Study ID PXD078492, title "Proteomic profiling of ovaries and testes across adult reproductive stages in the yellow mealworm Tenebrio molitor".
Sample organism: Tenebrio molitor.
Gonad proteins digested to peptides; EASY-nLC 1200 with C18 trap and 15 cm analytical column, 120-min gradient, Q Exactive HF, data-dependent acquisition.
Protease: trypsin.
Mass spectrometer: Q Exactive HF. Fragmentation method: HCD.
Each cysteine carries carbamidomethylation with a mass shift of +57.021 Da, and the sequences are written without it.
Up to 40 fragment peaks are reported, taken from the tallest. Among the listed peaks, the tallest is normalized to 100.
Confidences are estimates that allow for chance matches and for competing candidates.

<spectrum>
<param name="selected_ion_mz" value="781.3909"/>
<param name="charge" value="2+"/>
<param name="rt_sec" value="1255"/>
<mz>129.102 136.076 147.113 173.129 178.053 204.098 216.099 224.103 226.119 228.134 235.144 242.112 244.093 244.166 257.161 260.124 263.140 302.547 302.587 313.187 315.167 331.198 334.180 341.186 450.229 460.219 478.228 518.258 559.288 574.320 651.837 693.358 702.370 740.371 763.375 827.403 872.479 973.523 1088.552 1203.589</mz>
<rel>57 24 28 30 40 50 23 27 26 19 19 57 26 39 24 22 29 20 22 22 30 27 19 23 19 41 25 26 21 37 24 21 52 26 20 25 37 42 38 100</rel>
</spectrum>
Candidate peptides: {"ASTVDDTAVQKDSPK": "very high"}
Formula: C64H108N18O27
Theoretical neutral mass: 1560.7631 Da
Error: +2.6 ppm
Matched intensity: 53%
Taxon: Tenebrio molitor
Measured neutral mass: 1560.767 Da
Order not shown by the fragments: A1-T3, A8-V9, K11-D12
Peak assignments:
* 1203.59 = y(11)
* 129.10 = y(1)-H2O
* 242.11 = b(3)-H2O
* 702.37 = y(6)
* 973.52 = y(9)
* 244.17 = y(2)
* 1088.55 = y(10)
* 872.48 = y(8)
* 574.32 = y(5)
* 147.11 = y(1)
* 331.20 = y(3)
* 651.84 = y(12)++
* 257.16 = internal QK
* 341.19 = b(4)-H2O
* 313.19 = y(3)-H2O
* 260.12 = b(3)
* 693.36 = y(13)-H2O++
* 228.13 = internal VQ